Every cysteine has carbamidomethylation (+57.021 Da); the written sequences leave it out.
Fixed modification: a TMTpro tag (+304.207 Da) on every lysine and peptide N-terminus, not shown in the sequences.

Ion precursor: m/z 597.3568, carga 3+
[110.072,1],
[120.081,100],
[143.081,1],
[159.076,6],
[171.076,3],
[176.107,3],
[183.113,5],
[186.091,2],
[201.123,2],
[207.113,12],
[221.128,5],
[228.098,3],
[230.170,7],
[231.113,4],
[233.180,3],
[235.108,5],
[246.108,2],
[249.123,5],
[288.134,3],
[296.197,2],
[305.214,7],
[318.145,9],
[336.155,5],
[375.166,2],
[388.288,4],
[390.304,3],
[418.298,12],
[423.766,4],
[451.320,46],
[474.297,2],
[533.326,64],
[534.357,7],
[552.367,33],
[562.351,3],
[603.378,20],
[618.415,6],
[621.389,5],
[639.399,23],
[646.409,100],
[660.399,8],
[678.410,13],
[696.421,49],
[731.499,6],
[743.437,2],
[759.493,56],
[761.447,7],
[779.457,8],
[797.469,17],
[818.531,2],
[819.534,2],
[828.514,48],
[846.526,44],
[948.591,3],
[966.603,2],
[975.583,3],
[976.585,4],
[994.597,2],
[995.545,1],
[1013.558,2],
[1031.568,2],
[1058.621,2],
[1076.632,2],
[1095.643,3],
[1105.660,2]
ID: IDLLSFTGSTK
Confidence in the match: 99%
Also possible: n/a
Molecular formula: C69[13C]14H138N14[15N]4O24
Theoretical neutral mass: 1789.0482 Da
Mass error: +0.2 ppm
Intensity explained: 88%
Cleavages seen: 10 of 10
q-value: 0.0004
Peak identities: b3 646.41, immonium F 120.08, b2 533.33, b4 759.49, y4 696.42, b5-H2O 828.51, y1 451.32, b5 846.53, y2 552.37, y3 639.40, y5 797.47, y4-H2O 678.41, b1 418.30, int. SF-CO 207.11, int. SFT-H2O 318.15, y5-H2O 779.46, tag ion 305.21, y2-H2O 534.36, int. TG 159.08, a4 731.50, a3 618.42, int. SF 235.11, int. LS-H2O 183.11, int. FT 249.12, y3-H2O 621.39, int. SFT 336.16, int. FT-CO 221.13, int. FT-H2O 231.11, int. TGS-H2O 228.10, a1 390.30, b6-H2O 975.58, y7-H2O 1013.56, int. LS 201.12, b7-H2O 1076.63, a5 13C 819.53, int. TGS 246.11, y7 1031.57, a5 818.53

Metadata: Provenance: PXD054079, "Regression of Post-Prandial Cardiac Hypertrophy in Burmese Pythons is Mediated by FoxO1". Material from Python bivittatus was analysed. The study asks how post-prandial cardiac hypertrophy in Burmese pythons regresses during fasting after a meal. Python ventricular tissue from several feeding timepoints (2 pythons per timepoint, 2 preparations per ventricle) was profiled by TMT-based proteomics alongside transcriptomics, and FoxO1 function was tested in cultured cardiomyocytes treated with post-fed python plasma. The sample: material: heart ventricle tissue; mixed: pooled feeding timepoints (TMT multiplex). The protein sample was treated with trypsin for digestion. Spectra were acquired on Q Exactive HF-X. Processing: isotope clusters collapsed and converted to charge 1; other peaks left as measured.